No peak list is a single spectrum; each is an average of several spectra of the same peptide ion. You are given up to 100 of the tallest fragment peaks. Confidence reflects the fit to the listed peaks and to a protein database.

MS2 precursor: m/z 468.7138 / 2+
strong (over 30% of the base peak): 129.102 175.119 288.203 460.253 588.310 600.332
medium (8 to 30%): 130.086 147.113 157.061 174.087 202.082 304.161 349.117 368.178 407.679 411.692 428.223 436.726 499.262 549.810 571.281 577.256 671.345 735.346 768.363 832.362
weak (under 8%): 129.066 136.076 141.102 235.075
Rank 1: NSM(+15.99)QGDIR
Est. probability: 99%
Modifications: oxidation on M3
Elemental formula: C35H61N13O15S
Theoretical neutral mass: 935.4131 Da
Cleavages seen: 6 of 7
Taxon: Escherichia coli
Peak annotations: 288.203: y2, 588.310: y5, 175.119: y1, 460.253: y4, 735.346: y6, 174.087: a2, 202.082: b2, 671.345: y6-CH4SO, 571.281: y5-NH3, 368.178: y6++, 411.692: y7++, 349.117: b3, 235.075: internal SM(+15.99)

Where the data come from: Origin (species): Escherichia coli. Fragmented by HCD.